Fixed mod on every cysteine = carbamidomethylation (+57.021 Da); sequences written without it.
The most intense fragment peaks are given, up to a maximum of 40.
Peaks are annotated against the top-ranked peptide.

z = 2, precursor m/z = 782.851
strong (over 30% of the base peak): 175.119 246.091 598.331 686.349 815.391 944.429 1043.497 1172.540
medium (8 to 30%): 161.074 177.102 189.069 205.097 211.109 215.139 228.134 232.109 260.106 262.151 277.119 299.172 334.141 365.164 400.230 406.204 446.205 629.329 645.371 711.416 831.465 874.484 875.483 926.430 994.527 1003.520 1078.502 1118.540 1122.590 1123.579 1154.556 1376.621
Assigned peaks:
175.12  y1 +R
629.33  y5
686.35  y6 +G
815.39  y7 +E
944.43  y8 +E
1043.50  y9 +V
1172.54  y10 +E
1376.62  y12 +GF
189.07  b2 +GM
246.09  b3 +G
926.43  y8-H2O
161.07  a2
177.10  internal-GF-CO
205.10  internal-GF
277.12  internal-FE
334.14  internal-GFE
Plausible peptides:
1. GMGFEVEEGPEVER (99%)
Formula: C66H101N17O25S | Cleavages seen: 9 of 13 | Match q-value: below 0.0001 | Protein match: Phenylalanine--tRNA ligase alpha subunit (pheS, O67087) | Protein positions: 121-134 | Protein's organism: Aquifex aeolicus | Residues whose order the peaks leave open: G1-M2, P10-E13
Looks chimeric with: ELAQQYSVGVLNSR (2+), giving y2 262.15, y6 645.37, y8 831.47, y9 994.53, y10 1122.59

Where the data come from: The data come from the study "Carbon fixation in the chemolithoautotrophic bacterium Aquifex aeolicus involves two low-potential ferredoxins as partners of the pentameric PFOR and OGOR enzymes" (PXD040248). Sample from Aquifex aeolicus. Proteolytic enzyme: trypsin. Spectra from Q Exactive, fragmentation method HCD.